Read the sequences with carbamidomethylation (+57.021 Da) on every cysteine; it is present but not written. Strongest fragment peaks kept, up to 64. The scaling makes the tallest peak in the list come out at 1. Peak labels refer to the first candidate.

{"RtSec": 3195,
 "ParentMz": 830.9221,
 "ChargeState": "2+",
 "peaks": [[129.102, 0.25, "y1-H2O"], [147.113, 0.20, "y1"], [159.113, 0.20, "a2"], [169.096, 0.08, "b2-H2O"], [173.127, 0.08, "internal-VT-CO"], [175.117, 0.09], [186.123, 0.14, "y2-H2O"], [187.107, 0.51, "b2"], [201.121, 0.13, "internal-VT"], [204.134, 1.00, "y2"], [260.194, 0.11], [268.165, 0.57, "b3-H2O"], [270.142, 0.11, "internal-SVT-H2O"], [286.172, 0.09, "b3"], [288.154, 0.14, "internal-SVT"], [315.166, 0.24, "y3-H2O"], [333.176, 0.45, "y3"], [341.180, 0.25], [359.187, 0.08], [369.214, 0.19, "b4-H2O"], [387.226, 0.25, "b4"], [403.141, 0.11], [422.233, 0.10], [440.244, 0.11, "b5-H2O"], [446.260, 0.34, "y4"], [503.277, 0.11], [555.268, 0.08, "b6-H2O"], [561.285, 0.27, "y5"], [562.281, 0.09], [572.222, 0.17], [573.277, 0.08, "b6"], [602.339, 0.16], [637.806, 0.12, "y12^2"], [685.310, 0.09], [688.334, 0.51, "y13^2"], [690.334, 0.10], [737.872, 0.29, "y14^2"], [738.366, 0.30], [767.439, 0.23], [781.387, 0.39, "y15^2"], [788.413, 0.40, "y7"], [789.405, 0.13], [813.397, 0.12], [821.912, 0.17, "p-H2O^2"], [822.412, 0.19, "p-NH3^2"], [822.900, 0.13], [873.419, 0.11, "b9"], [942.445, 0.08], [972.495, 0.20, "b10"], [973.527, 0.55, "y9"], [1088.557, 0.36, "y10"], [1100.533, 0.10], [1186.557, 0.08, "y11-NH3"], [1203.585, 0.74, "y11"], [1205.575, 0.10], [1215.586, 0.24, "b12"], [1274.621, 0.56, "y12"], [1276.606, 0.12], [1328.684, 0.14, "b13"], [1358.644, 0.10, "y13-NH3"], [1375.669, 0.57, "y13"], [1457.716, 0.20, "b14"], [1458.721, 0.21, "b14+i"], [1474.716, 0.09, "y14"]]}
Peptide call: VSVTADDGKVQDIEGK
Match probability: 0.99
Alternative assignments: none close
Modified residues: none
Formula: C69H117N19O28
Share of listed intensity explained: 81%

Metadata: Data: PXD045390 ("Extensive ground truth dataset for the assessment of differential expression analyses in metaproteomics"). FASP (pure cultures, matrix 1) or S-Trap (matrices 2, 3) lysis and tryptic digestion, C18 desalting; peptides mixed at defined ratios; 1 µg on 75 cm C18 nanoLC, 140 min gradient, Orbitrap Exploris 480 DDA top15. The protein sample was treated with trypsin for digestion. Note that the data were acquired on Orbitrap Exploris 480 with HCD fragmentation.